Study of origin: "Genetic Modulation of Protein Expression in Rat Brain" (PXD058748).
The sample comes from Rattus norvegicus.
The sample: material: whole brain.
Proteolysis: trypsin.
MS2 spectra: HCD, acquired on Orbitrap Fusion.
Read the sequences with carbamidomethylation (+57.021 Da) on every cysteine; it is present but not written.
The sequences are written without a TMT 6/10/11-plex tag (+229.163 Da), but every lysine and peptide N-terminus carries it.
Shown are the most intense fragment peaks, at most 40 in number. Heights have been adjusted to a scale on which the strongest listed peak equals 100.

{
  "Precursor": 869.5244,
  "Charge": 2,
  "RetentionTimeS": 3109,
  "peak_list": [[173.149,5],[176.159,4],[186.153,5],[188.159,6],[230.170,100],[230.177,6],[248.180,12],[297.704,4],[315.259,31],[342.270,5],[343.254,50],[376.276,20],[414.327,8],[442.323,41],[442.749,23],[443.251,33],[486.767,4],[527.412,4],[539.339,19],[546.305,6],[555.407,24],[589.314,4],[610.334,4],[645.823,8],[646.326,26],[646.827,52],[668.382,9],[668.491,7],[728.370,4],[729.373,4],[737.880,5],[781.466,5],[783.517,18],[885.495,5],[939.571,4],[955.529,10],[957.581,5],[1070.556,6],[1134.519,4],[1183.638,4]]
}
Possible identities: {"IVLLDSSLEYK": "high, 99%"}
Modifications: only the fixed ones
Elemental formula: C75[13C]8H138N14[15N]2O23
Monoisotopic mass: 1737.0330 Da
Precursor mass error: +0.7 ppm
Matched intensity: 61%
Backbone bonds with an ion: 9 of 10
Species: Rattus norvegicus
Precursor neutral mass: 1737.034 Da
Fragment annotation: 376.276 y1; 539.339 y2; 668.382 y3; 781.466 y4; 955.529 y6; 1070.556 y7; 1183.638 y8; 343.254 b1; 442.323 b2; 555.407 b3; 668.491 b4; 783.517 b5; 957.581 b7; 939.571 b7-H2O; 315.259 a1; 414.327 a2; 527.412 a3; 230.170 intact tag